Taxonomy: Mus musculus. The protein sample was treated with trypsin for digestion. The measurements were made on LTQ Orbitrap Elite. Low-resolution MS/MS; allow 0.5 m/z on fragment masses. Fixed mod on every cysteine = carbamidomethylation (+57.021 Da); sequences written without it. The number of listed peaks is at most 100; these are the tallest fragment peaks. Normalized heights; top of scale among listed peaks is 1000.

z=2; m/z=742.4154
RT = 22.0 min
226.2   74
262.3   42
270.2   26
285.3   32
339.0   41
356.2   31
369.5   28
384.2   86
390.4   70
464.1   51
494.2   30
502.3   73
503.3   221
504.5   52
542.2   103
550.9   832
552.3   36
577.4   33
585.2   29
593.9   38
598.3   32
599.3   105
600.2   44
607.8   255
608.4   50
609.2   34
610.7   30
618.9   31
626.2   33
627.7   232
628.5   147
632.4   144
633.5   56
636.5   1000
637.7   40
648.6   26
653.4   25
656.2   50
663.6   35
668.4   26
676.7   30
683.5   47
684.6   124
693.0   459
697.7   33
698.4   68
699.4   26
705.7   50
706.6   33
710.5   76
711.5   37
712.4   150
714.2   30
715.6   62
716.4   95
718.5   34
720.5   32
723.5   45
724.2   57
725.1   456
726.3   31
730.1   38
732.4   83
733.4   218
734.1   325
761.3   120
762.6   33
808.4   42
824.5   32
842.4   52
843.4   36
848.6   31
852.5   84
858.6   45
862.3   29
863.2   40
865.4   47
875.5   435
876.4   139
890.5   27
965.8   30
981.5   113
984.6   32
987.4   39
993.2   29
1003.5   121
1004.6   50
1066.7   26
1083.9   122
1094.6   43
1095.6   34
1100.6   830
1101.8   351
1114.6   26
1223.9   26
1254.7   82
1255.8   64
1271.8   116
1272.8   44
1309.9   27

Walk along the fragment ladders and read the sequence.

The neutral mass is 1482.816 Da for the 2+ precursor at m/z 742.4154.

In the y series, reading runs from the C-terminus and begins at water plus a proton (19.018):
y2 262.3: +243.3 = a gap that could be D + K/Q, or E + N, or G + W, or R + S
y4 503.3: +241.0 = a gap that could be K/Q + L/I
y5 632.4: +129.1 = E
y6 761.3: +128.9 = E
y7 875.5: +114.2 = N
y8 1003.5: +128.0 = K/Q
y9 1100.6: +97.1 = P
y11 1271.8: +171.2 = a gap that could be G + N
The gap from the last y ion to the whole peptide (MH+) is 212.0, which corresponds to a gap that could be D + P, or L/I + V

b series, read from the N-terminus, beginning at a proton (1.007):
b(n) 270.2: +269.2 = a gap that could be L/I + R
b(n) 384.2: +114.0 = N
b(n) 723.5: +339.3 = a gap that this step does not resolve
b(n) 852.5: +129.0 = E
b(n) 981.5: +129.0 = E
b(n) 1094.6: +113.1 = L/I
Taking water and the last b ion from MH+ leaves 371.2 = a gap that this step does not resolve

Given the precursor mass, the b ion at 270.2 and the y ion at 1271.8 break bonds that are 57.2 apart: G
Given the precursor mass, the b ion at 1094.6 and the y ion at 262.3 break bonds that are 127.9 apart: K/Q

That gives <gap 212.0>GNP(K/Q)NEEL(K/Q)<gap 243.3>; these steps do not settle the rest. L = Leu or Ile.

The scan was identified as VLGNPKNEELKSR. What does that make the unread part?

212.0 Da is VL, whose residues add up to 212.152.
243.3 Da is SR, whose residues add up to 243.133.
The whole peptide comes to 1482.815 Da, against 1482.816 measured.

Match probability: 99%
Interpreted peaks:
636.5: y11^2+
550.9: y9^2+
1100.6: y9
693.0: y12^2+
875.5: y7
1101.8: y9 13C
607.8: y10^2+
503.3: y4
733.4: precursor-18^2+
632.4: y5
876.4: y7 13C
1003.5: y8
761.3: y6
1271.8: y11
981.5: b9
384.2: b4
852.5: b8
502.3: y8^2+
633.5: y5 13C
504.5: y4 13C
464.1: b5-17
1004.6: y8 13C
723.5: b7
1272.8: y11 13C
1094.6: b10
262.3: y2
1095.6: b10 13C
356.2: a4
270.2: b3